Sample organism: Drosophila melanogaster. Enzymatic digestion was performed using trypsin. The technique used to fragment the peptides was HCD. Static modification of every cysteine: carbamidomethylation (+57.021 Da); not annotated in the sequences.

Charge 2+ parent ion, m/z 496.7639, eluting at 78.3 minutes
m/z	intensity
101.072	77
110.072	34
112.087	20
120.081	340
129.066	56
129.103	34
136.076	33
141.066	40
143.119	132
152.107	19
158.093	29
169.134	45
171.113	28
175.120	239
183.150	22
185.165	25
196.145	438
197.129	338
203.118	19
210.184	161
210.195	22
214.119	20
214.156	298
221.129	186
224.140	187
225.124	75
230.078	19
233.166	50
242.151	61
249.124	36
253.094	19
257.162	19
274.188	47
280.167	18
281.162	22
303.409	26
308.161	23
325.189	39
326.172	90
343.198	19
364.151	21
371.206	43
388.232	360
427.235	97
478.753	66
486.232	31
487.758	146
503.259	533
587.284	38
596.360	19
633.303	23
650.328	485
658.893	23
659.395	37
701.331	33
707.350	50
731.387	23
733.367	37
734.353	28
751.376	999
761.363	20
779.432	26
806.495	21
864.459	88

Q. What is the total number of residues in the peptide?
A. A total of 8 residues.

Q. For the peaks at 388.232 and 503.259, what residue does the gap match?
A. The gap is 115.027, which matches aspartate (D), residue mass 115.027.

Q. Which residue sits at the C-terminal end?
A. That is arginine (R).

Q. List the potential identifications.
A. QLTFDNVR (0.99)

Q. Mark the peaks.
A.
101.072	a1
112.087	imm(R-NH3)
120.081	imm(F)
158.093	y1-NH3
175.120	y1
214.119	int NV
214.156	a2
221.129	int TF-CO
224.140	b2-H2O
225.124	b2-NH3
230.078	int DN
242.151	b2
249.124	int TF
257.162	y2-NH3
274.188	y2
325.189	b3-H2O
326.172	b3-NH3
343.198	b3
364.151	int TFD
371.206	y3-NH3
388.232	y3
486.232	y4-NH3
487.758	prec-H2O++
503.259	y4
587.284	b5-H2O
633.303	y5-NH3
650.328	y5
701.331	b6-H2O
733.367	y6-H2O
734.353	y6-NH3
751.376	y6
864.459	y7